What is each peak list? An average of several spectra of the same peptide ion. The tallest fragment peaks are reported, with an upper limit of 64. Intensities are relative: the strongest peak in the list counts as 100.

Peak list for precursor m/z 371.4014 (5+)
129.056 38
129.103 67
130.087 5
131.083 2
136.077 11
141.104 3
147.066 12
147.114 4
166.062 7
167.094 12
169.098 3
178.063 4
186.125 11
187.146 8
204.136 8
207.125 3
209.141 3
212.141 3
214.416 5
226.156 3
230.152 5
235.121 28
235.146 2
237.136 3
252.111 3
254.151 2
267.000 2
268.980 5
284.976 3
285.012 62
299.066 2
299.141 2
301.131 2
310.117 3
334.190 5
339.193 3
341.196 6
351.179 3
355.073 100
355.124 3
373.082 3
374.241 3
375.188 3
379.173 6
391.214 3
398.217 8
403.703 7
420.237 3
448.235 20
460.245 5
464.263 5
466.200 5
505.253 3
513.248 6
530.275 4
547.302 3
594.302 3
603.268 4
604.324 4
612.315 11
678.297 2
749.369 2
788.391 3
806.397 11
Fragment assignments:
147.114  y1 +K
204.136  y2 +G
398.217  y3 +H(cam)
513.248  y4 +D
612.315  y5 +V
749.369  y6 +H
375.188  y6²⁺
806.397  y7 +G
403.703  y7²⁺
460.245  y8²⁺ +I
230.152  b2 +TK
464.263  b4 +PH
339.193  b6²⁺ +VN
129.103  y1-H2O
130.087  y1-NH3
186.125  y2-H2O
594.302  y5-H2O
788.391  y7-H2O
530.275  y10-H2O²⁺
212.141  b2-H2O
Match: TKPHVNVGTIGHVDH(cam)GK, probability 85%; alternatively TKPHVNVGTIGHVD(cam)HGK, probability 10%
Calculated monoisotopic mass: 1851.9704 Da
Intensity explained: 30%
Residues whose order the peaks leave open: T1-K2, P3-H4, V5-N6, V7-T9

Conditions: Sampled organism(s): Escherichia coli. These are HCD spectra.